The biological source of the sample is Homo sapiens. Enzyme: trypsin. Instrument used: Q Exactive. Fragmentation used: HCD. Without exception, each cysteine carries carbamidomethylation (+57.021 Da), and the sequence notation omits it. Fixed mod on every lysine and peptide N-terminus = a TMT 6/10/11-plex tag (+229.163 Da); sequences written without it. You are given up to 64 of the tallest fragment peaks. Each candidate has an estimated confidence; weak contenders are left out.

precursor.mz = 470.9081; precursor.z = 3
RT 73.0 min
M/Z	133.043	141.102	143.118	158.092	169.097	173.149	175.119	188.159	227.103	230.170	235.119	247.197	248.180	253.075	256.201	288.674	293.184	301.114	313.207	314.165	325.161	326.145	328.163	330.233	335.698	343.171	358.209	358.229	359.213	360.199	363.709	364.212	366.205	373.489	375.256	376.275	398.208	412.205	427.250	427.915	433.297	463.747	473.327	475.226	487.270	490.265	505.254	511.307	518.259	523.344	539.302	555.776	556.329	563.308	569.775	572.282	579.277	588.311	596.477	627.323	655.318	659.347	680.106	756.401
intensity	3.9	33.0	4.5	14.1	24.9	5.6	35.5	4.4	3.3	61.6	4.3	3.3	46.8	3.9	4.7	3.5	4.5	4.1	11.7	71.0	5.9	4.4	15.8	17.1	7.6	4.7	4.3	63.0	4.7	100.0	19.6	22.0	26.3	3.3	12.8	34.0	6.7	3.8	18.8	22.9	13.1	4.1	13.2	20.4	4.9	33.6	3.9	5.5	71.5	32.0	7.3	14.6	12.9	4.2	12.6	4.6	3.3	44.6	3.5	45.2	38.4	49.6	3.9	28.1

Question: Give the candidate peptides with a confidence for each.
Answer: QCHPALDGQR [very high]

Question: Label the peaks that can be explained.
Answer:
* 360.199 = y3
* 518.259 = b2
* 358.229 = b1
* 230.170 = tag ion
* 659.347 = y6
* 627.323 = a3
* 588.311 = y5
* 655.318 = b3
* 175.119 = y1
* 490.265 = a2
* 141.102 = PA-CO internal
* 756.401 = y7
* 169.097 = PA internal
* 475.226 = y4
* 330.233 = a1
* 328.163 = b3²⁺
* 158.092 = y1-NH3
* 343.171 = y3-NH3
* 235.119 = HP internal
* 301.114 = DGQ internal
* 133.043 = C(cam) immonium
* 412.205 = b5²⁺

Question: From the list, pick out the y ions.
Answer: y1, y3, y4, y5, y6 and y7.

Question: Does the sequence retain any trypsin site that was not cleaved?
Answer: None.